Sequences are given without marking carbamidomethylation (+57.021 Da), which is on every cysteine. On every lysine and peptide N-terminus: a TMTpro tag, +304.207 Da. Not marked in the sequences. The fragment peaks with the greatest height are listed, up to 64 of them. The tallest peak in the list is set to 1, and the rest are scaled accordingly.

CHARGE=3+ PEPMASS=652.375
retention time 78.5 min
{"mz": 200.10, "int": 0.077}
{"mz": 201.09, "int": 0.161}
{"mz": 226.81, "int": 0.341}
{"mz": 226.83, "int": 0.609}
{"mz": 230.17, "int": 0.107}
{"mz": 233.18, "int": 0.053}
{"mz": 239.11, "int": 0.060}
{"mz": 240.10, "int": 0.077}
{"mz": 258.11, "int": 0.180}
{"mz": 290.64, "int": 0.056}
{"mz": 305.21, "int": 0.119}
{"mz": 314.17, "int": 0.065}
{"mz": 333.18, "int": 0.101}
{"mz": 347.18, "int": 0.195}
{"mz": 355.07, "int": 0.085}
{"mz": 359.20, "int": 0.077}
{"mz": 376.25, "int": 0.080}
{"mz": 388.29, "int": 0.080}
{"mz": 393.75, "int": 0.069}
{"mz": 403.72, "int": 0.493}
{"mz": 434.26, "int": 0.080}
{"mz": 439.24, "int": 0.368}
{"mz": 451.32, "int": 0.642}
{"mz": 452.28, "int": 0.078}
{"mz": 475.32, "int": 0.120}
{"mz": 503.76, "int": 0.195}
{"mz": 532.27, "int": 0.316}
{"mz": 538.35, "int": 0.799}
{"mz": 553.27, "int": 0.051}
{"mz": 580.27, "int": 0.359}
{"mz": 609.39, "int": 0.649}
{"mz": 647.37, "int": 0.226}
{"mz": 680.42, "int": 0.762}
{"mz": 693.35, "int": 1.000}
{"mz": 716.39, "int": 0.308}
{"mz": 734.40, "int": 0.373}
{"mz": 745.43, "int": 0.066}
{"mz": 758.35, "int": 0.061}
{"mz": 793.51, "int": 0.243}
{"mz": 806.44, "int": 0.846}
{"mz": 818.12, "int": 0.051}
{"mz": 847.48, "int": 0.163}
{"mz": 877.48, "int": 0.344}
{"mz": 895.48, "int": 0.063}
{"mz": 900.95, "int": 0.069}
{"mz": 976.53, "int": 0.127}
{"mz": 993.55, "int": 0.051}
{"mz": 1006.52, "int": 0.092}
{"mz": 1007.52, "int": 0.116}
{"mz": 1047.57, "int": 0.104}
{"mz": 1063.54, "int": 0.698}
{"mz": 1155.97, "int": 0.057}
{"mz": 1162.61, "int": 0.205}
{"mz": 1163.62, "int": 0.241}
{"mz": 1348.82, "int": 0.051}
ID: CDIIAEGVIAASK - almost certain
Monoisotopic mass: 1954.1054 Da
Bond coverage: 11 of 12
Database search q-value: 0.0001
Organism: Bdellovibrio bacteriovorus
Observed mass: 1954.103 Da
Order not fixed by the main ion series: C1-D2
Annotated peaks: 201.09 [internal AE], 240.10 [internal AEG-H2O], 258.11 [internal AEG], 305.21 [whole tag], 314.17 [internal IAE], 451.32 [y1], 538.35 [y2], 580.27 [b2], 609.39 [y3], 680.42 [y4], 693.35 [b3], 793.51 [y5], 806.44 [b4], 877.48 [b5], 1006.52 [b6], 1007.52 [b6 iso1], 1063.54 [b7], 1162.61 [b8]

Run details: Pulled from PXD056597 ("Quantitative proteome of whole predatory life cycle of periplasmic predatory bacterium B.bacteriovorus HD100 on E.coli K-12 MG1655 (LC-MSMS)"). Organism(s): Bdellovibrio bacteriovorus HD100. Sample details: strain: HD100 and K-12 MG1655; material: cell pellet; genotype: wild type; medium: Ca/HEPES buffer. Digestion enzyme: trypsin. Acquisition instrument: Orbitrap Fusion Lumos.